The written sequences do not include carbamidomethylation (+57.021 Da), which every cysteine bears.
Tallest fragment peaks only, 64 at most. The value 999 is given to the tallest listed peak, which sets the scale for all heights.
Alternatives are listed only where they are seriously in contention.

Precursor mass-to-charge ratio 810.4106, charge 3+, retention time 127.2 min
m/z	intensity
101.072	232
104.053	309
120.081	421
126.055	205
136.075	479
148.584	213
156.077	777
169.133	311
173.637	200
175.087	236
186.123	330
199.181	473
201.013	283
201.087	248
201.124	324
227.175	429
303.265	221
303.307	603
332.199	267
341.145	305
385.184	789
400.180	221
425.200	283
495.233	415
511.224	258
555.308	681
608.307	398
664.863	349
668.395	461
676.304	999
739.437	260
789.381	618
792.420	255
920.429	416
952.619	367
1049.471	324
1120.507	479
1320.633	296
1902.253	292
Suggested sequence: LIQEALAQGNASLAEMIYQTQH [confident, 99%]
Formula: C105H169N29O35S
Share of listed intensity explained: 60%
Cleavages seen: 12 of 21
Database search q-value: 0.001
Measured neutral mass: 2428.210 Da
Termini: one end was not made by the enzyme
Residues whose order the peaks leave open: Q3-A5, Q8-A11, S12-L13, Y18-Q19, T20-Q21
Identified fragments:
- 156.08: y1 +H
- 385.18: y3 +TQ
- 676.30: y5 +YQ
- 789.38: y6 +I
- 920.43: y7 +M
- 1049.47: y8 +E
- 1120.51: y9 +A
- 1320.63: y11 +SL
- 227.18: b2 +LI
- 555.31: b5 +QEA
- 668.40: b6 +L
- 739.44: b7 +A
- 495.23: y4-H2O
- 199.18: a2
- 201.09: int(EA)
- 201.12: int(SL)
- 101.07: Q immonium
- 104.05: M immonium
- 136.08: Y immonium

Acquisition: Peptides were generated by digestion with trypsin. These are HCD spectra.